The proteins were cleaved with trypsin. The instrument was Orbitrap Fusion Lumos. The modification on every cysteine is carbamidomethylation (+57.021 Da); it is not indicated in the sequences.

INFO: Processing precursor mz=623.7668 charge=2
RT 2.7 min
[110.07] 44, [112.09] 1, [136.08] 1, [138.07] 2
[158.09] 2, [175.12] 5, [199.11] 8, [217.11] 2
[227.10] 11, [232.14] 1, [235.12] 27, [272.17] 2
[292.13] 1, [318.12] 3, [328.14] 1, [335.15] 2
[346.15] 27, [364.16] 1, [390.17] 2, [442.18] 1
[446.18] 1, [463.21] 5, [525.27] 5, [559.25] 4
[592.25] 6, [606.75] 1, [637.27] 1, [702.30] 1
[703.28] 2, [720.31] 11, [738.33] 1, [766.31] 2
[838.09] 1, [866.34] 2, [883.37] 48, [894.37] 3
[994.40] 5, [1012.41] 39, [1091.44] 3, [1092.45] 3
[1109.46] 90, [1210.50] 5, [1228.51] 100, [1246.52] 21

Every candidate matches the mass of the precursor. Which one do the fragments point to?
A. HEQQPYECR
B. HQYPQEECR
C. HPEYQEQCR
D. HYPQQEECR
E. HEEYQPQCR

Candidate C, HPEYQEQCR.

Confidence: 0.99
Explained peaks:
  110.07 H immonium
  112.09 R-NH3 immonium
  136.08 Y immonium
  158.09 y1-NH3
  175.12 y1
  199.11 int. PE-CO
  217.11 b2-H2O
  227.10 int. PE
  235.12 b2
  292.13 int. YQ
  318.12 y2-NH3
  328.14 b5^2
  335.15 y2
  346.15 b3-H2O
  364.16 b3
  390.17 int. PEY
  442.18 y6^2
  446.18 y3-NH3
  463.21 y3
  592.25 y4
  637.27 b5-H2O
  702.30 y5-H2O
  703.28 y5-NH3
  720.31 y5
  766.31 b6-H2O
  866.34 y6-NH3
  883.37 y6
  894.37 b7-H2O
  994.40 y7-H2O
  1012.41 y7
  1109.46 y8
  1246.52 p